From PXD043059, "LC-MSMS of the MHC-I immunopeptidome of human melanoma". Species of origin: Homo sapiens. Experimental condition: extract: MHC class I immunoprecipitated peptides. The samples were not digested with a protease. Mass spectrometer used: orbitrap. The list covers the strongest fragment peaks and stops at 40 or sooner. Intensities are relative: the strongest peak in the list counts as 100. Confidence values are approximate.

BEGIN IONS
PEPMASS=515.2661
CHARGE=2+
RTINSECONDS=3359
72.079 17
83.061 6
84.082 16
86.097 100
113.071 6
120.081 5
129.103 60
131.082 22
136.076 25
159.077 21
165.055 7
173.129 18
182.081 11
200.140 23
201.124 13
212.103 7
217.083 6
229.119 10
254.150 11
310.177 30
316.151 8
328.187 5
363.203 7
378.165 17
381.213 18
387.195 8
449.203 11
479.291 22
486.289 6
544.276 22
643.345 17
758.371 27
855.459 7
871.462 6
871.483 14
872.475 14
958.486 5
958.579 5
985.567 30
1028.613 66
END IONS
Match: ASLDVYAKY 0.99
PTMs: none
Monoisotopic mass: 1028.5179 Da
Precursor error: -0.2 ppm
Bonds covered: 8 of 8
Protein match: Mediator of RNA polymerase II transcription subunit 12 (MED12, Q93074)
Position in protein: 1273-1281
Species: Homo sapiens
Neutral mass: 1028.518 Da
Order not fixed by the main ion series: none
Explained peaks: 72.079 (imm. V); 84.082 (imm. K-NH3); 86.097 (imm. L/I); 131.082 (a2); 136.076 (imm. Y); 159.077 (b2); 173.129 (internal-SL-CO); 182.081 (y1); 200.140 (internal-AK); 201.124 (internal-SL); 229.119 (internal-LD); 254.150 (b3-H2O); 310.177 (y2); 316.151 (internal-SLD); 328.187 (internal-LDV); 363.203 (y3-H2O); 378.165 (internal-DVY); 381.213 (y3); 449.203 (internal-DVYA); 544.276 (y4); 643.345 (y5); 758.371 (y6); 871.462 (y7); 958.486 (y8)